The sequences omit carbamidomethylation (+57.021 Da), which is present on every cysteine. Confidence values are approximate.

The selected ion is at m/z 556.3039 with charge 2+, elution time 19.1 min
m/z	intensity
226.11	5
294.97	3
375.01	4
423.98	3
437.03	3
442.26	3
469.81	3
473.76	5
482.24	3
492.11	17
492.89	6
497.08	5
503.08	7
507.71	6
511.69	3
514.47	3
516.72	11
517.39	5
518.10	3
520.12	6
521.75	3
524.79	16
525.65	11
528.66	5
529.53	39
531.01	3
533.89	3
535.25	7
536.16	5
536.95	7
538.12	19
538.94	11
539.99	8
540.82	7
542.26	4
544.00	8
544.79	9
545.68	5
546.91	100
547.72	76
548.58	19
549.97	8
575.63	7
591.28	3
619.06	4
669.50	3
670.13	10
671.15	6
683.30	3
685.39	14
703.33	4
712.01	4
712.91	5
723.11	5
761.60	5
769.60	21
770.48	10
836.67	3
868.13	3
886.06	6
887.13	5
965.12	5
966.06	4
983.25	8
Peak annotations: 670.13: y6, 983.25: y9, 492.11: y9 2+, 226.11: b2, 723.11: b7, 294.97: b3-H2O, 423.98: b4-H2O, 546.91: prec-H2O 2+
Putative peptide: KPSEPSPLEK
Conf.: 95%
Close rivals: none found
Formula: C49H82N12O17 | Theoretical neutral mass: 1110.5921 Da | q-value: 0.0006

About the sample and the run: Digestion: trypsin. Fragmentation was done with CID. Low-resolution MS/MS; allow 0.5 m/z on fragment masses.